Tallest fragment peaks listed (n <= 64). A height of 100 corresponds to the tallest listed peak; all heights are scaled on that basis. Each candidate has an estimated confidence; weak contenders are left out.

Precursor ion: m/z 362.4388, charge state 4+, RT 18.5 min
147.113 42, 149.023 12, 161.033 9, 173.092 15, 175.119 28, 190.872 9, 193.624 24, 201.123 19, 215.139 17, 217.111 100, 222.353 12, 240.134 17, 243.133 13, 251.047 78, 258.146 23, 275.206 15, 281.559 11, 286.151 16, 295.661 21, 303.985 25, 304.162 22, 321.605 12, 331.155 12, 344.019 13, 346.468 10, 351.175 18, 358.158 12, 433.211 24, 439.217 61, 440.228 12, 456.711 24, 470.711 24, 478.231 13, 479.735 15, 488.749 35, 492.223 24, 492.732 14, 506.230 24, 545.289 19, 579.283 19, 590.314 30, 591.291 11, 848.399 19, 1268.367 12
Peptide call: IEDIKEEGEEKK, firm
Mods: none
Precursor mass error: +0.8 ppm
Matched intensity: 29%
From protein: High mobility group nucleosome binding domain 5 (HMGN5, A0A3Q1LWS9)
Residues: 104-115
Organism: Bos taurus
Neutral mass: 1445.726 Da
What each peak is:
* 147.11 = y1
* 193.62 = y3-H2O^2+
* 215.14 = a2
* 243.13 = b2
* 258.15 = y4-H2O^2+
* 275.21 = y2
* 295.66 = y5^2+
* 351.18 = y6-H2O^2+
* 358.16 = b3
* 488.75 = y8^2+
* 545.29 = y9^2+
* 590.31 = y5
* 848.40 = y7

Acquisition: Material from Bos taurus was analysed. The sample: material: testes parenchyma. The peptides come from proteins digested with trypsin. Recorded with HCD fragmentation (instrument: Q Exactive).